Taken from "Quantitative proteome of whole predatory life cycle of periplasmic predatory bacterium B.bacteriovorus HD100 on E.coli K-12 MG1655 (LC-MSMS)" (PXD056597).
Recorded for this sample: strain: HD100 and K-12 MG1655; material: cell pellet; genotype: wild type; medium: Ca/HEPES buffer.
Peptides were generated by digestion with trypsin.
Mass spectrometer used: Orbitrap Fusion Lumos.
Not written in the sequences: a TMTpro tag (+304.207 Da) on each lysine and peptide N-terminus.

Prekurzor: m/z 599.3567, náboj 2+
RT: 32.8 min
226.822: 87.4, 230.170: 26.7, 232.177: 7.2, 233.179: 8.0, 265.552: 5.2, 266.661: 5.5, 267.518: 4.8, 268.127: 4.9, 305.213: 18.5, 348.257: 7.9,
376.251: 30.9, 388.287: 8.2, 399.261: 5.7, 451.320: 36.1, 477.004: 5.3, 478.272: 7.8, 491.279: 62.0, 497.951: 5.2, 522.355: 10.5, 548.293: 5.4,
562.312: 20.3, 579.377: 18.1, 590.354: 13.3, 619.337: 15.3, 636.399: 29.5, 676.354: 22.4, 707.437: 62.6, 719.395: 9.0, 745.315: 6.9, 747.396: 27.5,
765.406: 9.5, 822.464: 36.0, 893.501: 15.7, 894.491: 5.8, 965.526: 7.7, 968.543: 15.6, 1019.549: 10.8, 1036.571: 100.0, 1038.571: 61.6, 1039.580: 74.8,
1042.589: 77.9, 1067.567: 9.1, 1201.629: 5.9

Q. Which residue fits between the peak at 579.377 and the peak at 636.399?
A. A difference of 57.022 is observed; it matches glycine (G), residue mass 57.021.

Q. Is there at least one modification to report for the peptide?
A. No reportable modification.

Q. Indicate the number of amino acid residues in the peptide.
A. It contains 7 residues.

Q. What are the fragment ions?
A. y1 = 451.32, y2 = 522.36, y3 = 579.38, y4 = 636.40, y5 = 707.44, y6 = 822.46, b1 = 376.25, b2 = 491.28, b3 = 562.31, b4 = 619.34, b5 = 676.35, b6 = 747.40, a1 = 348.26, a6 = 719.40, precursor-H2O(2+) = 590.35, intact tag = 305.21

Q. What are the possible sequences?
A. ADAGGAK (0.99)